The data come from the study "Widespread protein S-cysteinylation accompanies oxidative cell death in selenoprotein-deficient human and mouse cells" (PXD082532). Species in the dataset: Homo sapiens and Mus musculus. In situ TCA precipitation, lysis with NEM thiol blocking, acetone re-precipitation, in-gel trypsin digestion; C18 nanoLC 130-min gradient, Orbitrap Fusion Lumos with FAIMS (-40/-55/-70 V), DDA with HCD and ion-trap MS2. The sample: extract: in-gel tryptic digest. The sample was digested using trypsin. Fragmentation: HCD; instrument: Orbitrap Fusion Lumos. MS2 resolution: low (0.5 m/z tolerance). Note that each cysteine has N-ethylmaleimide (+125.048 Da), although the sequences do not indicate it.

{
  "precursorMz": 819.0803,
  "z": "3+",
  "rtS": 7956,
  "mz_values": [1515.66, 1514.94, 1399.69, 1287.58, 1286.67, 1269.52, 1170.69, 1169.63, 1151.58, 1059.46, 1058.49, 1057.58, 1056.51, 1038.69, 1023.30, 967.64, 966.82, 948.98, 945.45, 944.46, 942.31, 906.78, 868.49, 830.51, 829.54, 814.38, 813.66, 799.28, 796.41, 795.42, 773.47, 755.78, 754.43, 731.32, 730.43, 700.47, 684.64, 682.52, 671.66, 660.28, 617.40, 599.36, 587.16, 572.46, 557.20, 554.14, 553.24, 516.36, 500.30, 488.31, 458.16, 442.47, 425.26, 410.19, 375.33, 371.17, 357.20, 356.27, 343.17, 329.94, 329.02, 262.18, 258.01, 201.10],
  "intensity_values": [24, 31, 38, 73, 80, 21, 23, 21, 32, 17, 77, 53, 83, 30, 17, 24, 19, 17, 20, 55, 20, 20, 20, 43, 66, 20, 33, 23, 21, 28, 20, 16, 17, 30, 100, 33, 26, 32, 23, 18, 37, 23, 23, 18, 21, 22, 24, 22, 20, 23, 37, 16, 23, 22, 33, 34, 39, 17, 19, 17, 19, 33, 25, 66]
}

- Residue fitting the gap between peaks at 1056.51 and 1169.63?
  Here the gap is 113.12, a match for leucine or isoleucine (L/I) with its residue mass of 113.08.

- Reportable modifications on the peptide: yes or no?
  No, none.

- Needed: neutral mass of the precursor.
  Taking the proton mass 1.00728 off the m/z and then multiplying by 3 gives 2454.219 Da.

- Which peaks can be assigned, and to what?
  y2 +DK (262.18) | y3 +L (375.33) | y4 +L (488.31) | y5 +E (617.40) | y6 +L (730.43) | y7 +V (829.54) | y8 +D (944.46) | y9 +N (1058.49) | y10 +C (1286.67) | y11 +I (1399.69) | y12 +D (1514.94) | b2 +EK (258.01) | b3 +I (371.17) | b4 +E (500.30) | b9 (1056.51) | b10 +I (1169.63) | y5-H2O (599.36) | b5-H2O (553.24) | b7-H2O (795.42) | a3 (343.17) | b6 or y11²⁺ (700.47) | y6 iso1 (731.32) | y7 iso1 (830.51) | y8 iso1 (945.45) | b9 iso1 (1057.58) | y9 iso1 (1059.46) | y10 iso1 (1287.58)

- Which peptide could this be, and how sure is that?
  EKIEAELQDICNDVLELLDK (confidence 0.99)

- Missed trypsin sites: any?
  Missed after K2; count 1.

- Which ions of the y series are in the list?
  y2, y3, y4, y5, y6, y7, y8, y9, y10, y11 and y12.

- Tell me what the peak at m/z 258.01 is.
  m/z 258.01 represents b2, namely the first 2 residues (EK), charge 1+.

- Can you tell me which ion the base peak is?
  The signal at m/z 730.43 is annotated y6: the last 6 residues (LELLDK), charge 1+.